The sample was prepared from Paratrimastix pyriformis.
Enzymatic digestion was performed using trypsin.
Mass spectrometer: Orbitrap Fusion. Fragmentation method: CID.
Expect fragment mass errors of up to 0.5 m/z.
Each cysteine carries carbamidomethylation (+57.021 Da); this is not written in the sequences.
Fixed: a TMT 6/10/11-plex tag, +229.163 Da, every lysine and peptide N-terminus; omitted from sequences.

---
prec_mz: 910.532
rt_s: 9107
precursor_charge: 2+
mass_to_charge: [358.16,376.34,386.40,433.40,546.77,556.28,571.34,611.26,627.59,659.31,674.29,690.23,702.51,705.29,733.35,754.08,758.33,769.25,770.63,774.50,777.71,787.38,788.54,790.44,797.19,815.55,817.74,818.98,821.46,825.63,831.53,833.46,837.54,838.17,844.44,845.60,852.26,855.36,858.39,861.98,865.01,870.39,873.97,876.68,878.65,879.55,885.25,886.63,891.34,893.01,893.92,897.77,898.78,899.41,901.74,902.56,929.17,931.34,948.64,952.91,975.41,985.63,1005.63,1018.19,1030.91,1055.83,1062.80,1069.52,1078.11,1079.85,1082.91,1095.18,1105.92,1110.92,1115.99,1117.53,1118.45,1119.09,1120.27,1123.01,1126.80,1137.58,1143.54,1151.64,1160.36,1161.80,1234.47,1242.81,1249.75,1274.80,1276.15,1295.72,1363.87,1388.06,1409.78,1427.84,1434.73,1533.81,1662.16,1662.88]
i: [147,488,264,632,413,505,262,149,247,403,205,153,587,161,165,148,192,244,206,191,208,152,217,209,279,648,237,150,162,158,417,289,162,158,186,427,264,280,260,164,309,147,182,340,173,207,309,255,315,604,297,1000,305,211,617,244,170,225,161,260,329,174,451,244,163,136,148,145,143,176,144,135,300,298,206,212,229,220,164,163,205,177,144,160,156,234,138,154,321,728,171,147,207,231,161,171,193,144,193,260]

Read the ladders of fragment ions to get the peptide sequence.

The neutral mass is 1819.049 Da for the 2+ precursor at m/z 910.532.

y ions read from the C-terminal end; the starting point is water plus a proton (19.018):
y1 376.34: +357.32 = K(+229.16)
y2 433.40: +57.06 = G
y 845.60: +412.20 = unidentified residues
y 1005.63: +160.03 = C(+57.02)
y 1249.75: +244.12 = a gap consistent with D + E, or F + P, or L/I + M, or M(+15.99) + P
y 1363.87: +114.12 = N
y 1434.73: +70.86 = A
y 1533.81: +99.08 = V
MH+ exceeds the last y ion by 286.25, corresponding to G with the terminal +229.16

b series read N-terminus first; origin at a proton (1.007):
b 386.40: +385.39 = a gap consistent with R, or G + V, after taking off the terminal +229.16
b 571.34: +184.94 = a gap consistent with A + N, or G + Q
b 702.51: +131.17 = M
b 815.55: +113.04 = L/I
b 975.41: +159.86 = C(+57.02)
b 1161.80: +186.39 = a gap consistent with W, or A + D, or E + G, or S + V
b 1274.80: +113.00 = L/I
Between the last b ion and the whole peptide (MH+ - H2O): 527.25 = unidentified residues

Between the cleavages of b 1274.80 and y 433.40, by the precursor mass: 112.86 = L/I

Together the steps give GVANMLC[186.39]LLGK, with each open stretch written as its mass. Each L may be isoleucine.

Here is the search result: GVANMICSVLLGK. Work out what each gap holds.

- SV: calculated 186.100, observed 186.39
Calculated mass 1819.047 Da; observed 1819.049 Da.

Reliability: very high, 99%
Fragment assignments: [(1274.80, "b10"), (815.55, "b6"), (433.40, "y2"), (901.74, "precursor-18(2+)"), (702.51, "b5"), (376.34, "y1"), (1005.63, "y7"), (845.60, "y6"), (975.41, "b7"), (1249.75, "y9"), (386.40, "b2"), (571.34, "b4"), (1161.80, "b9"), (1363.87, "y10"), (1434.73, "y11"), (1427.84, "b12-17"), (1143.54, "b9-18"), (1533.81, "y12")]